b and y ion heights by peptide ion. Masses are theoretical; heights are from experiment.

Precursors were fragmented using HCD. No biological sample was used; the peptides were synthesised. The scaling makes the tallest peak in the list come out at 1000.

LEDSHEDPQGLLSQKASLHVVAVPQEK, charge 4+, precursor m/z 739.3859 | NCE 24
147.113=128 y1
243.134=135 b2
276.155=88 y2
501.267=447 y4
503.788=144 y9^2+
526.220=86 b9^2+
540.974=59 y15^3+
554.731=281 b10^2+
578.668=81 y16^3+
600.335=99 y5
611.273=128 b11^2+
635.370=76 y18^3+
639.364=98 y12^2+
667.815=110 b12^2+
671.372=394 y6
696.012=1000 b19^3+
703.412=105 y13^2+
710.407=559 y20^3+
711.331=240 b13^2+
729.034=633 b20^3+
748.750=167 y21^3+
762.057=244 b21^3+
770.441=668 y7
785.736=242 b22^3+
791.764=141 y22^3+
810.957=406 y15^2+
826.321=260 b7
837.450=145 y23^3+
839.408=103 b15^2+
867.499=332 y16^2+
869.509=263 y8
904.803=237 y25^3+
936.810=93 b26^3+
952.552=159 y18^2+
974.984=180 b18^2+
1043.514=173 b19^2+
1221.538=81 b11

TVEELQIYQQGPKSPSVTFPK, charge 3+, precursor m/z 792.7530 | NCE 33
147.113=166 y1
201.123=714 b2
244.166=1000 y2
330.166=204 b3
391.234=184 y3
459.209=222 b4
492.282=113 y4
544.311=31 y10^2+
572.293=57 b5
572.822=42 y11^2+
591.350=28 y5
700.351=44 b6
700.880=65 y13^2+
775.435=161 y7
782.412=365 y14^2+
813.435=28 b7
838.954=292 y15^2+
862.467=87 y8
902.983=230 y16^2+
959.525=132 y17^2+
976.499=31 b8
1024.047=73 y18^2+
1087.615=72 y10
1088.568=208 y19^2+
1144.636=160 y11
1272.695=54 y12
1400.753=40 y13
1563.817=63 y14

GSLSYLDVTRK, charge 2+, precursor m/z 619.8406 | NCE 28
145.061=68 b2
147.113=50 y1
258.145=121 b3
303.214=61 y2
309.682=3 y5^2+
345.177=289 b4
366.224=59 y6^2+
404.262=172 y3
447.756=197 y7^2+
491.272=584 y8^2+
503.330=387 y4
508.240=74 b5
546.788=13 b10^2+
547.814=451 y9^2+
591.330=133 y10^2+
618.357=930 y5
621.324=33 b6
731.441=1000 y6
736.351=38 b7
835.420=39 b8
894.504=645 y7
936.467=6 b9
981.536=807 y8
1092.568=36 b10
1094.620=56 y9

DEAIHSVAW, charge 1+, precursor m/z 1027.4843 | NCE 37
205.097=64 y1
245.077=938 b2
316.114=1000 b3
429.198=72 b4
566.257=393 b5
599.294=48 y5
653.289=293 b6

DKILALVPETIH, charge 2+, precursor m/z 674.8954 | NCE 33
156.077=625 y1
244.129=565 b2
269.161=144 y2
357.213=554 b3
370.208=130 y3
470.297=165 b4
499.251=22 y4
541.334=134 b5
596.304=1000 y5
617.382=11 y11^2+
654.419=83 b6
695.372=174 y6
753.487=95 b7
808.456=117 y7
879.493=184 y8
979.582=3 b9
992.578=177 y9
1080.630=4 b10
1105.662=50 y10
1193.714=6 b11

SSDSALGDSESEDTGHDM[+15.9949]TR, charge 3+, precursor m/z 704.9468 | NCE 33
175.071=235 b2
175.119=111 y1
276.167=56 y2
290.098=207 b3
366.658=55 y6^2+
377.130=127 b4
417.182=67 y7^2+
423.202=193 y3
448.167=229 b5
538.229=161 y4
539.217=101 y9^2+
561.251=67 b6
582.733=158 y10^2+
647.254=95 y11^2+
675.288=130 y5
690.770=349 y12^2+
732.309=194 y6
748.284=193 y13^2+
776.794=1000 y14^2+
833.336=817 y15^2+
833.357=817 y7
868.855=166 y16^2+
912.371=106 y17^2+
948.384=215 y8
1077.427=167 y9
1164.459=226 y10
1165.449=166 b12
1293.501=97 y11

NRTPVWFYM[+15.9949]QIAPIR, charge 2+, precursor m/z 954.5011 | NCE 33
175.119=746 y1
271.151=649 b2
372.199=376 b3
385.256=380 y3
456.293=265 y4
568.320=281 b5
754.399=383 b6
901.468=1000 b7
1007.534=170 y8
1523.746=164 b12
1536.803=240 y12

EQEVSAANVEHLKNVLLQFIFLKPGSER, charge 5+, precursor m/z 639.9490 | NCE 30
175.119=97 y1
225.126=30 y6^3+
258.108=138 b2
273.138=292 y5^2+
337.185=94 y6^2+
387.151=106 b3
393.727=49 y7^2+
398.561=33 y10^3+
448.215=73 y4
467.261=350 y8^2+
523.803=318 y9^2+
545.268=1000 y5
550.281=29 b15^3+
587.976=44 b16^3+
597.338=622 y10^2+
630.372=102 y16^3+
661.367=621 y11^2+
673.363=197 y6
713.753=101 y18^3+
717.909=743 y12^2+
756.767=237 y19^3+
774.451=358 y13^2+
786.447=135 y7
789.790=169 y20^3+
823.985=79 y14^2+
827.804=330 y21^3+
851.483=421 y22^3+
875.162=143 y23^3+
881.007=61 y15^2+
904.173=244 y24^3+
933.515=174 y8

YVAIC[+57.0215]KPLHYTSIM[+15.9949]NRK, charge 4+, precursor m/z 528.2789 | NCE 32
147.113=81 y1
263.139=476 b2
282.650=13 y4^2+
334.176=131 b3
339.192=9 y5^2+
382.708=23 y6^2+
389.198=32 y9^3+
417.257=46 y3
433.232=49 y7^2+
447.260=19 b4
459.243=23 y11^3+
501.942=15 y12^3+
514.763=123 y8^2+
555.285=398 y13^3+
564.292=118 y4
583.293=192 y9^2+
592.980=229 y14^3+
607.291=12 b5
616.659=1000 y15^3+
623.326=14 b10^2+
639.835=31 y10^2+
649.682=159 y16^3+
677.376=49 y5
688.361=648 y11^2+
717.366=14 b12^2+
752.409=243 y12^2+
764.408=148 y6
832.424=550 y13^2+
832.439=550 b7
847.426=15 b14^2+
865.456=217 y7
888.966=38 y14^2+
924.485=18 y15^2+
1028.519=149 y8
1165.578=21 y9
1375.715=23 y11

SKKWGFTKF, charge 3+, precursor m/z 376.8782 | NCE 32
166.086=1000 y1
198.118=77 y3^2+
216.134=288 b2
265.658=58 b4^2+
294.181=458 y2
344.229=70 b3
395.229=382 y3
457.250=98 y7^2+
482.274=97 b8^2+
530.309=71 b4
542.297=124 y4
587.330=66 b5
599.319=242 y5
734.398=67 b6
785.398=93 y6

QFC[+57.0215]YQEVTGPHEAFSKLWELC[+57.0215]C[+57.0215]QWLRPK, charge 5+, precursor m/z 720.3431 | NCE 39
147.113=740 y1
244.166=829 y2
276.134=354 b2
400.267=732 y3
436.165=190 b3
513.351=1000 y4
574.279=252 y8^2+
630.821=148 y9^2+
695.342=352 y10^2+
699.430=994 y5
788.382=283 y11^2+
827.489=362 y6
987.519=537 y7
1147.550=477 y8
1260.634=440 y9
1389.677=299 y10
1575.756=229 y11

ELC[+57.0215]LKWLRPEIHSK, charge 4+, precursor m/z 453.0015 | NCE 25
147.113=40 y1
186.106=69 y3^2+
234.145=123 y2
242.648=263 y4^2+
243.134=19 b2
289.500=3 y7^3+
327.194=15 y8^3+
355.695=20 y6^2+
371.204=92 y3
389.221=46 y9^3+
403.165=5 b3
431.919=291 y10^3+
433.746=64 y7^2+
469.614=304 y11^3+
480.267=10 b11^3+
484.288=19 y4
490.288=242 y8^2+
522.957=1000 y12^3+
525.954=4 b12^3+
550.308=8 b8^2+
554.964=150 b13^3+
560.652=152 y13^3+
583.327=445 y9^2+
598.834=14 b9^2+
647.375=73 y10^2+
663.355=8 b10^2+
703.917=21 y11^2+
710.383=15 y6
719.897=29 b11^2+
783.932=5 y12^2+